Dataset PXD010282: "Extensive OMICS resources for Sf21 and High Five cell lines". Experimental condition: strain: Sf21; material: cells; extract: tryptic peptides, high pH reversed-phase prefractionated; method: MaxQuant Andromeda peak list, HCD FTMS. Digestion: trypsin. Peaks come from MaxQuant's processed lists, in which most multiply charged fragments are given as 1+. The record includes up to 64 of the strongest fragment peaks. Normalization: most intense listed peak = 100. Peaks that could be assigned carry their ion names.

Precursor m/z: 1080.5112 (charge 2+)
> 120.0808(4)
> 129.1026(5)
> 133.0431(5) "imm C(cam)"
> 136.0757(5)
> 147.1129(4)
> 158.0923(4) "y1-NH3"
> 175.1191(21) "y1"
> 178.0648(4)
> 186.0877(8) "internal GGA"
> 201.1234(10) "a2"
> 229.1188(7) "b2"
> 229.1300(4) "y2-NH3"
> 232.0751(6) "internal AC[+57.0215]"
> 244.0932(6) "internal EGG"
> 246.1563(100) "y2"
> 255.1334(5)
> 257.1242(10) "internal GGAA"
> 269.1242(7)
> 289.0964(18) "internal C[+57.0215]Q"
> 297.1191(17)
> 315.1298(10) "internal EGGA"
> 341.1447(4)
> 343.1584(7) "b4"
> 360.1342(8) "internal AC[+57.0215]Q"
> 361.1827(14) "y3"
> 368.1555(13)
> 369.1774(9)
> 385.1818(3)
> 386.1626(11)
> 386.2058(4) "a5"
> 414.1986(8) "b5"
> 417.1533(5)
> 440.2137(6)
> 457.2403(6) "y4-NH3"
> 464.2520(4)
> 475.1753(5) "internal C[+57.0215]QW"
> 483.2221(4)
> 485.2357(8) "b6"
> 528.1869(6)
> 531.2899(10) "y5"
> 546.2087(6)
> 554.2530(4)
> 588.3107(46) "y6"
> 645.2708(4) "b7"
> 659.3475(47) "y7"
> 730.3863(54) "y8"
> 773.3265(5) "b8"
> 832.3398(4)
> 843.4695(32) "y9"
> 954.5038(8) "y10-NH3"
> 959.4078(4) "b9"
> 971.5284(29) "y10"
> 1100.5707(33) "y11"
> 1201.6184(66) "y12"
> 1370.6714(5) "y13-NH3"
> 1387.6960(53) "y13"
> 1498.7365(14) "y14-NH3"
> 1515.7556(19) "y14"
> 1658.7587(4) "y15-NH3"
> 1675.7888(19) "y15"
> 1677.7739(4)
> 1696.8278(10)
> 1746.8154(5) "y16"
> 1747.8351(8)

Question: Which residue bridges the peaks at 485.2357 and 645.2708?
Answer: A gap of 160.0351 fits cysteine (C) with carbamidomethylation, residue mass 160.0306.

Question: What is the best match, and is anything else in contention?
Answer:
- VEGGAAC[+57.0215]QWTEQLAAGGLDAR	99%

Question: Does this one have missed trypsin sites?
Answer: No missed sites.

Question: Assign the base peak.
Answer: Ion: y2. m/z: 246.1563. Corresponds to the last 2 residues (AR), charge 1+.

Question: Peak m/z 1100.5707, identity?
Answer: What appears at m/z 1100.5707 is y11, namely the last 11 residues (EQLAAGGLDAR), charge 1+.